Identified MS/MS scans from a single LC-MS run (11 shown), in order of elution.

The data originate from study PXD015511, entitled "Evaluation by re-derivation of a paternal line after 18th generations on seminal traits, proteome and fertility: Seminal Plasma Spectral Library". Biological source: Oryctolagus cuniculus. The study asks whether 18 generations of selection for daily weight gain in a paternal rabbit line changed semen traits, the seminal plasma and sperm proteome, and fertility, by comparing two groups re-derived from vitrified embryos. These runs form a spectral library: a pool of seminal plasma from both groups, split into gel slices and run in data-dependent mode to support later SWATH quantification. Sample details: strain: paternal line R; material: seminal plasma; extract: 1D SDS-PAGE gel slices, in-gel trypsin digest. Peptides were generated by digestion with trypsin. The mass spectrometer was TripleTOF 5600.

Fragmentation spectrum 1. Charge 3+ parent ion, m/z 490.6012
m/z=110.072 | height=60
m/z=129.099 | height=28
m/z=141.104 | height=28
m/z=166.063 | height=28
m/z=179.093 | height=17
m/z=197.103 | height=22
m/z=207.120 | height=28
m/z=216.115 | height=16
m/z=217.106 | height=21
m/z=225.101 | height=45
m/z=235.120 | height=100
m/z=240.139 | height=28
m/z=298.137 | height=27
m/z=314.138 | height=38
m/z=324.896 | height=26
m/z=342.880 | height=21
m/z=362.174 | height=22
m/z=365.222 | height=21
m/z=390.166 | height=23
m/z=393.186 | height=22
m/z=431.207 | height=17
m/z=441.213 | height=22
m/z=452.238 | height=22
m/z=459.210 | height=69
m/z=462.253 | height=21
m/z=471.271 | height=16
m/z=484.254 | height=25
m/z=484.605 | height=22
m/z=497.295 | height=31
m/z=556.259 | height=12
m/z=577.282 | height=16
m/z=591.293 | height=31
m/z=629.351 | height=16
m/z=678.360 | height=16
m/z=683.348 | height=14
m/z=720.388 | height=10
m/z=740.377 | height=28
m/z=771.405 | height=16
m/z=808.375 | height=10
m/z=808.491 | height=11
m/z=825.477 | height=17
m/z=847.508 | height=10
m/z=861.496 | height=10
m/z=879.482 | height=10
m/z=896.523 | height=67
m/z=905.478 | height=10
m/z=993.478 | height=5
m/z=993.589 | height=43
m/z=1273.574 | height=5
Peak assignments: 629.351: y5 | 235.120: b2 +PH | 459.210: b4 +SH | 556.259: b5 +P | 740.377: b7 +AL | 825.477: y7-H2O | 896.523: y8-H2O | 993.589: y9-H2O | 497.295: y9-H2O²⁺ | 678.360: y12-NH3²⁺ | 217.106: b2-H2O | 207.120: a2 | 484.605: parent-H2O³⁺ | 393.186: int(SHPA) | 110.072: imm. H
Potential peptides:
- PHSHPALTPEQKK - good
Elemental formula: C65H104N20O19 | Monoisotopic mass: 1468.7787 Da | Precursor error: +2.1 ppm | Organism: Oryctolagus cuniculus | Order not fixed by the main ion series: P1-H2, S3-H4, A6-L7, P9-K13

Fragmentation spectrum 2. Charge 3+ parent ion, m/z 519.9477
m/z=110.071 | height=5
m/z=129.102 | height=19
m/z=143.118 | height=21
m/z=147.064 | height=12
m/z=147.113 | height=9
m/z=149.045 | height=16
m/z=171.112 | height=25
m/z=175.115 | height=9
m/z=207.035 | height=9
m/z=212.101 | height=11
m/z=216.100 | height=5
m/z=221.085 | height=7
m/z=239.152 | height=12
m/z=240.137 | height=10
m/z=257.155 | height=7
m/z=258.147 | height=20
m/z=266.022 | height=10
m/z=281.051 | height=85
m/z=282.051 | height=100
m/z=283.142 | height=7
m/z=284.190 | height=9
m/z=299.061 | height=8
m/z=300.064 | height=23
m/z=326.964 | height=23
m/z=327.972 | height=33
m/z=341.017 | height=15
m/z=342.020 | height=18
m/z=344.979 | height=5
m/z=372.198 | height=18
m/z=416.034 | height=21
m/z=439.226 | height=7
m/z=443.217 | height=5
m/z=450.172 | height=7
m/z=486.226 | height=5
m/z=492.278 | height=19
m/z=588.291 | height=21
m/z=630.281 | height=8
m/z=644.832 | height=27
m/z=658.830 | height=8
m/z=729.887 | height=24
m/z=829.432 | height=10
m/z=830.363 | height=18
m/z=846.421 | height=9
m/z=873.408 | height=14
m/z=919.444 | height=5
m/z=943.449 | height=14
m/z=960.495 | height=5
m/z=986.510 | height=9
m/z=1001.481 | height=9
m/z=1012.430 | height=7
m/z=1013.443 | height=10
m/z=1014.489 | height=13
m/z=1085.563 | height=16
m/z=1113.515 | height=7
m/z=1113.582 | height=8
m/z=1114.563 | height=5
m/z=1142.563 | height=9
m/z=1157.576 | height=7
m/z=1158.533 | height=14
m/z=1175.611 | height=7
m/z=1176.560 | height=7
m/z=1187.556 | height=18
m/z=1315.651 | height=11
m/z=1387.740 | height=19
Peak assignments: 147.113: y1 +K | 960.495: y8 | 588.291: y10²⁺ +SQ | 644.832: y11²⁺ +L | 1387.740: y12 +V | 729.887: y13²⁺ +A | 171.112: b2 +VA | 129.102: y1-H2O | 258.147: y2-NH3 | 443.217: y4-NH3 | 943.449: y8-NH3 | 1157.576: y10-H2O | 1158.533: y10-NH3 | 143.118: a2 | 372.198: int(NRT)
Potential peptides:
- VAVLSQNRTENAQK - good
Elemental formula: C64H112N22O23 | Monoisotopic mass: 1556.8271 Da | Precursor error: -3.7 ppm | Organism: Oryctolagus cuniculus | Order not fixed by the main ion series: S5-Q6, N7-Q13

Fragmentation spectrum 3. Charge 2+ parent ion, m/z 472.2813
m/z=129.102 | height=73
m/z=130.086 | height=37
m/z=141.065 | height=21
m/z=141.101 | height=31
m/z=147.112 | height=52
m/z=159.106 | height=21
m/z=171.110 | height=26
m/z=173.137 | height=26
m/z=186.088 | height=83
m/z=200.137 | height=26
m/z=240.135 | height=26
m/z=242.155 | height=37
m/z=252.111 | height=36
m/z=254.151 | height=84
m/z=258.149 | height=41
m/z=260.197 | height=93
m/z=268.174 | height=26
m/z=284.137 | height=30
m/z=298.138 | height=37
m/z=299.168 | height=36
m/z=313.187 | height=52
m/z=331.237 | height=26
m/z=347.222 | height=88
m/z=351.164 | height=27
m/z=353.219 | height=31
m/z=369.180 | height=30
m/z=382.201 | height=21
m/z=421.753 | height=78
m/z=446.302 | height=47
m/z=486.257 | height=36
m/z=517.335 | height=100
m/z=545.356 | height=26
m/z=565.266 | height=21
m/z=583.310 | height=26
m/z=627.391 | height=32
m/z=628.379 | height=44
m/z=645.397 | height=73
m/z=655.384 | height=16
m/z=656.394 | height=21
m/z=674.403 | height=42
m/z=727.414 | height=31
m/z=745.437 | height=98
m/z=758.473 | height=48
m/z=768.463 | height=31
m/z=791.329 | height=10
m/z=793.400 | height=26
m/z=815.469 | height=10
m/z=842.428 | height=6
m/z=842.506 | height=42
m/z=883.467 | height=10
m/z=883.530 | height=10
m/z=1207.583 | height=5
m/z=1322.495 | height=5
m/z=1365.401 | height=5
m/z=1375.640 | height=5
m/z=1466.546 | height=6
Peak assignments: 147.112: y1 +K | 260.197: y2 +L | 446.302: y4 +VS | 517.335: y5 +A | 645.397: y6 +Q | 758.473: y7 +I | 186.088: b2 +AN | 299.168: b3 +I | 129.102: y1-H2O | 130.086: y1-NH3 | 627.391: y6-H2O | 313.187: int(IQA)
Potential peptides:
- ANIQAVSLK - good
Elemental formula: C41H74N12O13 | Monoisotopic mass: 942.5498 Da | Precursor error: -1.9 ppm | Organism: Oryctolagus cuniculus | Order not fixed by the main ion series: A1-N2, V6-S7

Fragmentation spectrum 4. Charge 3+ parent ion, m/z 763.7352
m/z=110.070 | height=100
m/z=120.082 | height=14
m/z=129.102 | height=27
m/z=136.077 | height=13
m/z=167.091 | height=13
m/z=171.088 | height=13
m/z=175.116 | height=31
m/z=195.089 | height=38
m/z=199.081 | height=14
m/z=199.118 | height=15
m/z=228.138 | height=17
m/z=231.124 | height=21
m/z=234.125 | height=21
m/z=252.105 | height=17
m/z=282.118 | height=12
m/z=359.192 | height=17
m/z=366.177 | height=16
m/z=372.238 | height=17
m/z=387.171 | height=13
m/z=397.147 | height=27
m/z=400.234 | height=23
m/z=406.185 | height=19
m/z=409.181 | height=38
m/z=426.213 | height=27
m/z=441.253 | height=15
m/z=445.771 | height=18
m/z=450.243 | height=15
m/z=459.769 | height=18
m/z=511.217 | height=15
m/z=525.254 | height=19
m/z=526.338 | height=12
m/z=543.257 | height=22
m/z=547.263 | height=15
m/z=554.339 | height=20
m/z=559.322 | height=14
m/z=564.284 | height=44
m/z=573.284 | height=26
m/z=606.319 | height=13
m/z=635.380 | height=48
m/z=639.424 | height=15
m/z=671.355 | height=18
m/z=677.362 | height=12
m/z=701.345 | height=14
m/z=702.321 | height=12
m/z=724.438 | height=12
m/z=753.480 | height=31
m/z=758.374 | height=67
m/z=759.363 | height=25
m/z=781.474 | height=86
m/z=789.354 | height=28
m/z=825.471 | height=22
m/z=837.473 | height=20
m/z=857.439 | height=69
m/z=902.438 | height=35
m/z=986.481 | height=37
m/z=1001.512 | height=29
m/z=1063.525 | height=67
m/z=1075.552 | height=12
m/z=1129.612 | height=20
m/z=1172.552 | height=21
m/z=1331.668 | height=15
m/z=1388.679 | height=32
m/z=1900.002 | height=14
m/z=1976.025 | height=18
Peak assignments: 543.257: y5 | 671.355: y6 +K | 1172.552: y10 | 136.077: b3²⁺ +RGG | 441.253: b5 +GL | 554.339: b6 +L | 724.438: b8 +IG | 781.474: b9 +G | 459.769: b10²⁺ +H | 559.322: b12²⁺ +AQ | 129.102: y1-H2O | 195.089: y4-NH3²⁺ | 1001.512: y19-NH3²⁺ | 1063.525: b21-NH3²⁺ | 282.118: int(HGS) | 397.147: int(HGSD) | 110.070: imm. H
Potential peptides:
- RGGGLLIGGHAQSWVEKHGSDK - good
Elemental formula: C99H157N33O30 | Monoisotopic mass: 2288.1774 Da | Precursor error: +2.8 ppm | Organism: Oryctolagus cuniculus | Order not fixed by the main ion series: R1-G3, G4-L5, I7-G8, A11-Q12, S13-E16, H18-K22

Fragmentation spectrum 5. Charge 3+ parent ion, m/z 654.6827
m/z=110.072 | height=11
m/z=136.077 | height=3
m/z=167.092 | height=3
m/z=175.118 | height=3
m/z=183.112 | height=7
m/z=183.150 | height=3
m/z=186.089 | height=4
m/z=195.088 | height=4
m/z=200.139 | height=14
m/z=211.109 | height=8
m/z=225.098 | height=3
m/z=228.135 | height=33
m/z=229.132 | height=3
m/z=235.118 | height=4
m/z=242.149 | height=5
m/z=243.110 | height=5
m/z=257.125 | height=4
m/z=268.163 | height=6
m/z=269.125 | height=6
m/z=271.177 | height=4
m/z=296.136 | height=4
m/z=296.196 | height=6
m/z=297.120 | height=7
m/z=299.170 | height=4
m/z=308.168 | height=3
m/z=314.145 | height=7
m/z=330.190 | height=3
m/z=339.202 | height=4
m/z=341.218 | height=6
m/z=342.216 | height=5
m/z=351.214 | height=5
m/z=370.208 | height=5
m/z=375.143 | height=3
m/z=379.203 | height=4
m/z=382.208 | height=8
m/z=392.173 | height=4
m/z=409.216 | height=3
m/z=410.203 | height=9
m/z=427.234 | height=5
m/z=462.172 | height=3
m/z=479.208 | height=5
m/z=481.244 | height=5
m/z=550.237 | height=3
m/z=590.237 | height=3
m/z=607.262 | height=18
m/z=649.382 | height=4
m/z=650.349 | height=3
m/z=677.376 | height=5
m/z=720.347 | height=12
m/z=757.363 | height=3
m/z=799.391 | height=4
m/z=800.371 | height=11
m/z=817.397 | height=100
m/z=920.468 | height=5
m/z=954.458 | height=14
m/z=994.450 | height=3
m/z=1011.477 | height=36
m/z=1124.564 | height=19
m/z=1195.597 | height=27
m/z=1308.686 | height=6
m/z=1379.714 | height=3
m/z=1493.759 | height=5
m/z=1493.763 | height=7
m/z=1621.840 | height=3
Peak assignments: 175.118: y1 +R | 392.173: y3 +GC(+57.02) | 479.208: y4 +S | 550.237: y5 +A | 607.262: y6 +G | 720.347: y7 +L | 817.397: y8 +P | 954.458: y9 +H | 1011.477: y10 +G | 1124.564: y11 +L | 1195.597: y12 +A | 1308.686: y13 +I | 1379.714: y14 +A | 1493.763: y16 +GG | 1621.840: y17 +Q | 228.135: b2 +IN | 341.218: b3 +I | 375.143: y3-NH3 | 462.172: y4-NH3 | 590.237: y6-NH3 | 799.391: y8-H2O | 800.371: y8-NH3 | 994.450: y10-NH3 | 211.109: b2-NH3 | 200.139: a2 | 167.092: int(GH-CO) | 186.089: int(QG) | 195.088: int(GH) | 235.118: int(HP) | 242.149: int(IQ) | 243.110: int(QGG) | 299.170: int(IQG) | 314.145: int(QGGA) | 339.202: int(PLGA) | 110.072: imm. H
Potential peptides:
- INIQGGAIALGHPLGASGC(+57.02)R - firm
Elemental formula: C83H140N28O25S | Monoisotopic mass: 1961.0265 Da | Precursor error: -0.1 ppm | Organism: Oryctolagus cuniculus | Order not fixed by the main ion series: I1-N2, G18-C19

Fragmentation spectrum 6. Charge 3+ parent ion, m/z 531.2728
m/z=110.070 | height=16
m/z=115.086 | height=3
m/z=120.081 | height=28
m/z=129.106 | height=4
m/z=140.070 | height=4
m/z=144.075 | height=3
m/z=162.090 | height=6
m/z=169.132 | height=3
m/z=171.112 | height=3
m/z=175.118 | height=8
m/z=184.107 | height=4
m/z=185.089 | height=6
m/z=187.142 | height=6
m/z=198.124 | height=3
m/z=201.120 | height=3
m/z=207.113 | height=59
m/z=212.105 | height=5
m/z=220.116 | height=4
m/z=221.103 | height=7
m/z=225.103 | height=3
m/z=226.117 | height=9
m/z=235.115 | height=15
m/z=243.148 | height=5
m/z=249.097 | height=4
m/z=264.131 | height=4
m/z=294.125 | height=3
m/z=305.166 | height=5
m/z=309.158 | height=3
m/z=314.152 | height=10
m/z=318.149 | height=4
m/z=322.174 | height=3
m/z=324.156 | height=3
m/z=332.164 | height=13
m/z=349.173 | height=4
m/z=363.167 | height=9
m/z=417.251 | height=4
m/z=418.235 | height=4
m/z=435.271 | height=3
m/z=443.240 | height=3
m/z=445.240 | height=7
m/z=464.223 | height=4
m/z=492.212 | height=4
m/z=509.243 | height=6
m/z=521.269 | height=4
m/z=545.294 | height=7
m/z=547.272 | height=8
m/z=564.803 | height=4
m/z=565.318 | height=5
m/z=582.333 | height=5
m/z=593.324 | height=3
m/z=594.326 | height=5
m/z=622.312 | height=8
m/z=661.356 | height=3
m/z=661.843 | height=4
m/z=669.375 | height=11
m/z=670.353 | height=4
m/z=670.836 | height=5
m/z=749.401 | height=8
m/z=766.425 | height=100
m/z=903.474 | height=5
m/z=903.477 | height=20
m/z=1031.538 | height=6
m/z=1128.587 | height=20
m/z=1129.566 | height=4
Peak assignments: 175.118: y1 +R | 435.271: y3 +LF | 582.333: y4 +F | 669.375: y5 +S | 766.425: y6 +P | 903.477: y7 +H | 1031.538: y8 +Q | 1128.587: y9 +P | 564.803: y9²⁺ | 363.167: b3 +SFQ | 464.223: b4 +T | 305.166: y2-NH3 | 565.318: y4-NH3 | 749.401: y6-NH3 | 443.240: y7-H2O²⁺ | 670.353: y11-H2O²⁺ | 670.836: y11-NH3²⁺ | 207.113: a2 | 198.124: int(PQ-CO) | 226.117: int(PQ) | 110.070: imm. H | 120.081: imm. F
Potential peptides:
- SFQTPQHPSFLFR - firm
Elemental formula: C75H106N20O19 | Monoisotopic mass: 1590.7943 Da | Precursor error: +1.4 ppm | Organism: Oryctolagus cuniculus | Order not fixed by the main ion series: S1-Q3, L11-F12

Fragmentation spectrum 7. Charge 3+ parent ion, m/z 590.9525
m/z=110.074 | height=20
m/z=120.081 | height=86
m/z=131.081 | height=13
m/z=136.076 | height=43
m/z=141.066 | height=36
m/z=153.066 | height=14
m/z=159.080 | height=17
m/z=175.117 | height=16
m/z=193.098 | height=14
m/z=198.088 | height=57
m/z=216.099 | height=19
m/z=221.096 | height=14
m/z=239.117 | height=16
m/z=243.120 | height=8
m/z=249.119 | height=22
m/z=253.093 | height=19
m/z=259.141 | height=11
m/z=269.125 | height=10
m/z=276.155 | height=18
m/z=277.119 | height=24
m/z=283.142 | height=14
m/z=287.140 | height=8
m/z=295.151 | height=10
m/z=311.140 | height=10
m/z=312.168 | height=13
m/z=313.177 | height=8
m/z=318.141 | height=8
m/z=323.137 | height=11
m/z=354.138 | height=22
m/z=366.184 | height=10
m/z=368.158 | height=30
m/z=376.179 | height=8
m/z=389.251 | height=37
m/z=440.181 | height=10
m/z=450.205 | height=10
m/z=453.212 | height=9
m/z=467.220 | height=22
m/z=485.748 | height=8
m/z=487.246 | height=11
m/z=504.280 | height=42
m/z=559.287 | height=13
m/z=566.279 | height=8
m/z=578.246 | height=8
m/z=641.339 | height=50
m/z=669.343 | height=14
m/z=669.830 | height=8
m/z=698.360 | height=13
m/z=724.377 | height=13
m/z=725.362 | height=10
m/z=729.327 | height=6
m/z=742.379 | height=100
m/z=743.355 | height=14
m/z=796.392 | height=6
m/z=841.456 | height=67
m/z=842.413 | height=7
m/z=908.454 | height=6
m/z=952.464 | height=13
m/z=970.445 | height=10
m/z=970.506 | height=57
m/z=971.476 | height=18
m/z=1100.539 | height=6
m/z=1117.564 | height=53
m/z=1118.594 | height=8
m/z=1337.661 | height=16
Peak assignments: 175.117: y1 +R | 389.251: y3 +IT | 504.280: y4 +D | 641.339: y5 +H | 742.379: y6 +T | 841.456: y7 +V | 970.506: y8 +E | 485.748: y8²⁺ | 1117.564: y9 +F | 559.287: y9²⁺ | 1337.661: y11 +GY | 216.099: b3 +GTG | 287.140: b4 +A | 259.141: y2-NH3 | 487.246: y4-NH3 | 312.168: y5-H2O²⁺ | 724.377: y6-H2O | 725.362: y6-NH3 | 1100.539: y9-NH3 | 141.066: b2-H2O | 198.088: b3-H2O | 269.125: b4-H2O | 131.081: a2 | 239.117: int(TH) | 253.093: int(HD) | 277.119: int(FE) | 311.140: int(YF) | 440.181: int(YFE) | 453.212: int(VTHD) | 110.074: imm. H | 120.081: imm. F | 136.076: imm. Y
Potential peptides:
- GTGAFGYFEVTHDITR - firm
Elemental formula: C80H115N21O25 | Monoisotopic mass: 1769.8373 Da | Precursor error: -0.9 ppm | Organism: Oryctolagus cuniculus | Order not fixed by the main ion series: G1-G3, G6-Y7, I14-T15

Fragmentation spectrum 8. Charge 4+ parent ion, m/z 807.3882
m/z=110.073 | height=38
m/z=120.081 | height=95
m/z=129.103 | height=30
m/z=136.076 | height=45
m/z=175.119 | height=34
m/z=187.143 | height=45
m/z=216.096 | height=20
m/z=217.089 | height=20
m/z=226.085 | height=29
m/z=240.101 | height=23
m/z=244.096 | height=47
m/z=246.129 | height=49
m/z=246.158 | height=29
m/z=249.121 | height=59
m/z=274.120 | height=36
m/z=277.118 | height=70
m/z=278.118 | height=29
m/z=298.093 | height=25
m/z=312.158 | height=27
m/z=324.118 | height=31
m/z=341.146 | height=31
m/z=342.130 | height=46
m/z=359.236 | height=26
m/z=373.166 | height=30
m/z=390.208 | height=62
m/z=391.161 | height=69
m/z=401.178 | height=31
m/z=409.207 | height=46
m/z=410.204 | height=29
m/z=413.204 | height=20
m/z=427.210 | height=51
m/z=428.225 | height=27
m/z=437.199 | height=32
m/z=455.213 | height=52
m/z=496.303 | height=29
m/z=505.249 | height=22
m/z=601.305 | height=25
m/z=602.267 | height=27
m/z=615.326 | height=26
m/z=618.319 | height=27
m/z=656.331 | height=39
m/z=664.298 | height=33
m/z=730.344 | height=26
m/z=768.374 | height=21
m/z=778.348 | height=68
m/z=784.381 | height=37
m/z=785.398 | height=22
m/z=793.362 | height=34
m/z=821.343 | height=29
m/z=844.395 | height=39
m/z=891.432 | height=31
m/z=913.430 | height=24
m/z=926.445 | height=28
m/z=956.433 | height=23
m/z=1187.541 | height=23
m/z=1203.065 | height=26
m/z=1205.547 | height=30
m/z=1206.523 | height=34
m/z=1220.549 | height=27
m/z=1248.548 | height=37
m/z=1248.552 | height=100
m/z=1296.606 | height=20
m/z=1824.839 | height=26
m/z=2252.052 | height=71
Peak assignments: 175.119: y1 +R | 390.208: y3 +NT | 618.319: y5 +LD | 778.348: y6 +C(+57.02) | 891.432: y7 +L | 1824.839: y14 | 2252.052: y18 | 341.146: b3-H2O | 342.130: b3-NH3 | 455.213: b4-NH3 | 730.344: b6-H2O | 391.161: int(FEN) | 401.178: int(DER) | 120.081: imm. F | 136.076: imm. Y
Potential peptides:
- QETIFENLPSKDERDQYELLC(+57.02)LDNTR - good
Elemental formula: C137H216N38O50S | Monoisotopic mass: 3225.5248 Da | Precursor error: -0.3 ppm | Order not fixed by the main ion series: Q1-L8, P9-D12, E13-L19, L22-D23, N24-T25

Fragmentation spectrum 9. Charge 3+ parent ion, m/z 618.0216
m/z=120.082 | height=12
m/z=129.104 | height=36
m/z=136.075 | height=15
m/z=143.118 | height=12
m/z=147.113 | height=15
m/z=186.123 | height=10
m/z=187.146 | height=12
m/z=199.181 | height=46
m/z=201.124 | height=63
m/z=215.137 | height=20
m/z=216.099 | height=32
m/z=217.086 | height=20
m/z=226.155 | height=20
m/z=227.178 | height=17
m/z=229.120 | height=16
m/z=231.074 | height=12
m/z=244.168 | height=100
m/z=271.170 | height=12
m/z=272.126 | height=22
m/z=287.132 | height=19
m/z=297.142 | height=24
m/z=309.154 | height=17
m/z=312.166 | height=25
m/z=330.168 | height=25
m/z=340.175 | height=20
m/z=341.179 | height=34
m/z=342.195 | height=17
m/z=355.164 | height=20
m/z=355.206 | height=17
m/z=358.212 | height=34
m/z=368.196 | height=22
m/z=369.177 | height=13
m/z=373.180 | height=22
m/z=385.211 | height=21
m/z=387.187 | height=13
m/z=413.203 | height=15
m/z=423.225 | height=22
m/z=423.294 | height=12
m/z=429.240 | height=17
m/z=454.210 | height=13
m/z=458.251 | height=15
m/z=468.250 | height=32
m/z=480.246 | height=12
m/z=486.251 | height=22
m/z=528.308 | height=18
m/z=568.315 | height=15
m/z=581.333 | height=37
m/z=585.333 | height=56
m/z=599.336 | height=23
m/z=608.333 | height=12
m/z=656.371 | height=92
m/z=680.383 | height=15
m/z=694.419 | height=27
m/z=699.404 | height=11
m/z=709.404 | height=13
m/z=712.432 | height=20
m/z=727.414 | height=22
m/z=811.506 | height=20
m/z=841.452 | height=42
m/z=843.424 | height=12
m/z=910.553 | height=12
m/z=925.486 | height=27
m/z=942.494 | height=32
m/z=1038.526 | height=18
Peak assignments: 147.113: y1 +K | 244.168: y2 +P | 358.212: y3 +N | 528.308: y5 +GL | 585.333: y6 +G | 656.371: y7 +A | 727.414: y8 +A | 841.452: y9 +N | 942.494: y10 +T | 227.178: b2 +LL | 599.336: b6 | 712.432: b7 +L | 811.506: b8 +V | 910.553: b9 +V | 129.104: y1-H2O | 226.155: y2-H2O | 341.179: y3-NH3 | 568.315: y6-NH3 | 925.486: y10-NH3 | 581.333: b6-H2O | 694.419: b7-H2O | 199.181: a2 | 187.146: int(TL-CO) | 201.124: int(VT) | 215.137: int(TL) | 216.099: int(TN) | 272.126: int(GVD) | 330.168: int(DTL) | 385.211: int(LGVD)
Potential peptides:
- LLGVDTLVVTNAAGGLNPK - firm
Elemental formula: C82H142N22O26 | Monoisotopic mass: 1851.0466 Da | Precursor error: -1.9 ppm | Organism: Oryctolagus cuniculus | Order not fixed by the main ion series: G3-T6, G15-L16

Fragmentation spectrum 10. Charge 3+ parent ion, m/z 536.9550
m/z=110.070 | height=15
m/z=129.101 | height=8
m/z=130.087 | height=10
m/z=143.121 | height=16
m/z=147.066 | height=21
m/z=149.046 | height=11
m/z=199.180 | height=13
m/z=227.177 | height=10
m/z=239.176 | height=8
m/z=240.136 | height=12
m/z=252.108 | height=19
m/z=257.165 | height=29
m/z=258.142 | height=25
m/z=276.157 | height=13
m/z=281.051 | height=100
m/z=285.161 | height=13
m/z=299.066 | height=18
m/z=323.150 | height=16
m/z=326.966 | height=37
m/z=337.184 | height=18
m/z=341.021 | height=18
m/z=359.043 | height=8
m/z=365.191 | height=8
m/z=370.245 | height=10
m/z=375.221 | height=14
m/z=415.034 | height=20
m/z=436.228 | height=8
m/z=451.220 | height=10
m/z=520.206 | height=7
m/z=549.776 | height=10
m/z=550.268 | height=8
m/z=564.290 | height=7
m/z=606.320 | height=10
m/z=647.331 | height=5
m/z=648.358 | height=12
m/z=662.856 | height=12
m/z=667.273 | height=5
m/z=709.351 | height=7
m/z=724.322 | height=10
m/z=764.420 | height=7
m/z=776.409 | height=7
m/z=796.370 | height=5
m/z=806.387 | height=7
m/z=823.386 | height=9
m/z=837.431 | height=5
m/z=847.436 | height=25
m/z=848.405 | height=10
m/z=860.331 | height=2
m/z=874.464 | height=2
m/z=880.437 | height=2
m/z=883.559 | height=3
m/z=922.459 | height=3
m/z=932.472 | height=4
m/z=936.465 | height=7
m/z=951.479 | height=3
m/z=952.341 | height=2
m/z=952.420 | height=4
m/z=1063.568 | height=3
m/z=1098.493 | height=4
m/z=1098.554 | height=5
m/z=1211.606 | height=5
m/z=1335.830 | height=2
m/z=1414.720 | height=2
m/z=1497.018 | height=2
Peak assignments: 276.157: y2 +EK | 375.221: y3 +V | 776.409: y6 +QSW | 847.436: y7 +A | 1098.554: y10 +GGH | 549.776: y10²⁺ | 1211.606: y11 +I | 606.320: y11²⁺ | 662.856: y12²⁺ +L | 285.161: b4 | 130.087: y1-NH3 | 258.142: y2-H2O | 257.165: a4 | 323.150: int(GGHA) | 110.070: imm. H
Potential peptides:
- GGGLLIGGHAQSWVEK - good
Elemental formula: C72H113N21O21 | Monoisotopic mass: 1607.8420 Da | Precursor error: +0.7 ppm | Organism: Oryctolagus cuniculus | Order not fixed by the main ion series: G1-L4, G7-H9, Q11-W13, E15-K16

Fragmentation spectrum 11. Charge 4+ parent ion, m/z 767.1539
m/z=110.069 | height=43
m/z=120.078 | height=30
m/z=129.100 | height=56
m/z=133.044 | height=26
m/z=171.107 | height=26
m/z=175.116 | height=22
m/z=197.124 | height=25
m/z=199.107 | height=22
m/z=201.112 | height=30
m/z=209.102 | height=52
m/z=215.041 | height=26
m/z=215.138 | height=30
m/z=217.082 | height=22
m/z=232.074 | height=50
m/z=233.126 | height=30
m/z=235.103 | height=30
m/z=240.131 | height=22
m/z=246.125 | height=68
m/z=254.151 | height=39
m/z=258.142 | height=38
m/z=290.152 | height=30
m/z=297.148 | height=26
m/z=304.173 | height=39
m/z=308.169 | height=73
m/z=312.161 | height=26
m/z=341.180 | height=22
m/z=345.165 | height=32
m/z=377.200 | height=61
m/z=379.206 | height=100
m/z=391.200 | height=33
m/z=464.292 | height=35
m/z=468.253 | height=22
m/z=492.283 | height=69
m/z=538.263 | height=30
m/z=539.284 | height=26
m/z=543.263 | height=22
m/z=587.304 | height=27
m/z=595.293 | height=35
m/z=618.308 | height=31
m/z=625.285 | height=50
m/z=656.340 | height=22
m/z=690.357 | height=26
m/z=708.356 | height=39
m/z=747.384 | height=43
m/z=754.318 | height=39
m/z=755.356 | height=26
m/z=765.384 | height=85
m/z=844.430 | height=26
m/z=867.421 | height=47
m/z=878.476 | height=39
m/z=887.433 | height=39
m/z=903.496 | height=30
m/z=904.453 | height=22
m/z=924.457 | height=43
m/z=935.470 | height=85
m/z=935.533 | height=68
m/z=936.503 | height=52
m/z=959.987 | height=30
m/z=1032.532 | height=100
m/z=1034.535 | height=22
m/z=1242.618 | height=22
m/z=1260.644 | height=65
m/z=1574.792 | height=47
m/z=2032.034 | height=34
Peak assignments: 377.200: y3 +TEK | 747.384: y7 | 903.496: y8 +R | 1032.532: y9 +E | 1260.644: y11 +LD | 1574.792: y14 +GEK | 844.430: y15²⁺ +I | 924.457: y16²⁺ +C(+57.02) | 959.987: y17²⁺ +A | 2032.034: y18 +I | 308.169: b3 +VAH | 379.206: b4 +A | 492.283: b5 +L | 708.356: b7 +SE | 765.384: b8 +G | 878.476: b9 +L | 468.253: b10²⁺ +G | 258.142: y2-H2O | 1242.618: y11-H2O | 690.357: b7-H2O | 464.292: a5 | 209.102: int(AH) | 215.138: int(IT) | 217.082: int(SE) | 232.074: int(AC(+57.02)) | 110.069: imm. H | 133.044: imm. C(cam)
Potential peptides:
- VAHALSEGLGVIAC(+57.02)IGEKLDEREAGITEK - firm
Elemental formula: C131H221N37O45S | Monoisotopic mass: 3064.5863 Da | Precursor error: +0.1 ppm | Organism: Oryctolagus cuniculus | Order not fixed by the main ion series: V1-H3, S6-E7, G16-K18, L19-D20, E23-I26, T27-K29